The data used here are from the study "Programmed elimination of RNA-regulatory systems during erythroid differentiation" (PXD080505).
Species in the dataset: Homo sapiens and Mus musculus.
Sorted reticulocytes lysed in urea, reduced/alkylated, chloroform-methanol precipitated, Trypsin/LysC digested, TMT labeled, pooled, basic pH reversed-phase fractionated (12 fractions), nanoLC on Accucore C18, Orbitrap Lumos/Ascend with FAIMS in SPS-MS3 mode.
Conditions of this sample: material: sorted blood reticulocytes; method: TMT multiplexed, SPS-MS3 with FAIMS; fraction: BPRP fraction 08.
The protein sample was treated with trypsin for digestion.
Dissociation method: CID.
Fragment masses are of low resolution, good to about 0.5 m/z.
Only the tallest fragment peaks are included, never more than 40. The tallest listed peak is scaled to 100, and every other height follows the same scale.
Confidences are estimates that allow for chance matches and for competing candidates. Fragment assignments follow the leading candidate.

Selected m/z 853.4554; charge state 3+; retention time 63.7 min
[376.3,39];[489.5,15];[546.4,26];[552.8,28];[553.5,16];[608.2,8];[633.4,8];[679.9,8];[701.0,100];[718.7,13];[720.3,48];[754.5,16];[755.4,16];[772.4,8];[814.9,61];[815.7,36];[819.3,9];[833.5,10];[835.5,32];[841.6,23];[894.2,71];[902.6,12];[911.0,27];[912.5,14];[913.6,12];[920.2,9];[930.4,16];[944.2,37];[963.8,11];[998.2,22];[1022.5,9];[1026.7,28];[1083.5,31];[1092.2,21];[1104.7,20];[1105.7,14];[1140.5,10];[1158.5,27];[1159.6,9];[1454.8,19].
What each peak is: 376.3 is y1+ +K(tmt), 489.5 is y2+ +L, 546.4 is y3+ +G, 633.4 is y4+ +S, 720.3 is y5+ +S, 819.3 is y6+ +V, 1104.7 is y9+ +PST, 552.8 is y9++, 701.0 is y12++ +PAQ, 814.9 is y14++ +PM, 894.2 is y16++ +GT, 1022.5 is y19++ +GTV, 772.4 is b7+, 930.4 is b9+ +GT, 1158.5 is b11+ +PM, 1454.8 is b14+ +PAQ, 920.2 is b18++, 963.8 is b19++ +S, 1092.2 is b22++ +SGL, 902.6 is y7-H2O+, 912.5 is b9-H2O+, 1140.5 is b11-H2O+, 911.0 is b18-H2O++, 998.2 is b20-H2O++, 1026.7 is b21-H2O++, 1105.7 is y9+ isotope, 1159.6 is b11+ isotope
Peptide call: WTNLGTVGTPMPAQPSTVSSGLK(tmt) [99%]
Modifications: a TMT 6/10/11-plex tag on K23 | Chemical formula: C110[13C]4H185N28[15N]O35S | Precursor mass error: +1.2 ppm | Matched intensity: 72% | Protein: Amyloid beta A4 precursor protein-binding family B member 1-interacting protein (Apbb1ip, Q8R5A3) | Protein positions: 443-465 | Organism: Mus musculus | Order not shown by the fragments: W1-L4, G5-V7, G8-T9, P10-M11, P12-Q14, P15-T17